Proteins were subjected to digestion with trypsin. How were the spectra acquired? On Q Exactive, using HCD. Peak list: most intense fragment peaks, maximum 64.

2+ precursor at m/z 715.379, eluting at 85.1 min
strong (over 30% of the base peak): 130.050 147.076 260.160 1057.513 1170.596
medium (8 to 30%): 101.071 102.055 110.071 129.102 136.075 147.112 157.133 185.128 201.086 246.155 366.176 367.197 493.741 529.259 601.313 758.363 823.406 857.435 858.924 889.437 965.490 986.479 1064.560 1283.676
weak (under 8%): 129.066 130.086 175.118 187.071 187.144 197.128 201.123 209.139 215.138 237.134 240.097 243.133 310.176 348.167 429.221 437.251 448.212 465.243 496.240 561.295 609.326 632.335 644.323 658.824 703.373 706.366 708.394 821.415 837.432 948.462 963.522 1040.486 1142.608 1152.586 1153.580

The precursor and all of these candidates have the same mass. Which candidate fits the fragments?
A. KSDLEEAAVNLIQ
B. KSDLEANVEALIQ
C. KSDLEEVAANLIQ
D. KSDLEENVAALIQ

Answer: B, KSDLEANVEALIQ.

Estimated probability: 99%
Fragment ions: 147.076 = y1; 260.160 = y2; 644.323 = b6; 758.363 = b7; 857.435 = b8; 429.221 = b8++; 986.479 = b9; 493.741 = b9++; 1057.513 = b10; 529.259 = b10++; 1170.596 = b11; 1283.676 = b12; 129.066 = y1-H2O; 130.050 = y1-NH3; 243.133 = y2-NH3; 1040.486 = b10-NH3; 1152.586 = b11-H2O; 1153.580 = b11-NH3; 1142.608 = a11; 157.133 = int AL-CO; 185.128 = int AL; 201.086 = int EA; 101.071 = imm(Q); 102.055 = imm(E)